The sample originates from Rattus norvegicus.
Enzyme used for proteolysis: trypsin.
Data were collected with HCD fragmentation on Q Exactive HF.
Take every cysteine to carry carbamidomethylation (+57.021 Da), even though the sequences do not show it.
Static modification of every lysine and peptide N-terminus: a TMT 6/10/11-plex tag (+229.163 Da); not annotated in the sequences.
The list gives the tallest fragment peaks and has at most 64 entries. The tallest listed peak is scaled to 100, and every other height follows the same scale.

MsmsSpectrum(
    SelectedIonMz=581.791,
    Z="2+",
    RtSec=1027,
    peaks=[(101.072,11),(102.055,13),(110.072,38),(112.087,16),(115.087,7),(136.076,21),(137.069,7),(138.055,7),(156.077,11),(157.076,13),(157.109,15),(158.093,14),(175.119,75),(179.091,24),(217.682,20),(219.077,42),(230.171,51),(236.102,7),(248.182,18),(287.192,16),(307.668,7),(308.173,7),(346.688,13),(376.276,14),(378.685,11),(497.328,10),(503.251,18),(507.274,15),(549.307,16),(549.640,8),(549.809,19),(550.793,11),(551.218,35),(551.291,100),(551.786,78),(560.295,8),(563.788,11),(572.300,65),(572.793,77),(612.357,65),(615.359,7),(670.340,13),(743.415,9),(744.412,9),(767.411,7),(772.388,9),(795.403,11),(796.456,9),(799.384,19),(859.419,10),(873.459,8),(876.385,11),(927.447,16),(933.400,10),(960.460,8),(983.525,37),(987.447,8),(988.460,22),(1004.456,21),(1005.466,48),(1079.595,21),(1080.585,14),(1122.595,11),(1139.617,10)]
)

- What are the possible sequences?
  GPLDCSER
Reliability: near certain
Alternatives: none found

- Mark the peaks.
  175.119	y1
876.385	y7
287.192	b1
497.328	b3
612.357	b4
772.388	b5
859.419	b6
988.460	b7
157.109	y1-H2O
158.093	y1-NH3
102.055	E immonium
112.087	R-NH3 immonium
230.171	tag ion

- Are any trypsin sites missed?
  None were missed.

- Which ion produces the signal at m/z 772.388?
  m/z 772.388 is due to b5, that is, the first 5 residues (GPLDC), charge 1+.

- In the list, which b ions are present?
  b1, b3, b4, b5, b6 and b7.

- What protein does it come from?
  Cation-independent mannose-6-phosphate receptor (Igf2r, G3V824), residues 2026 to 2033.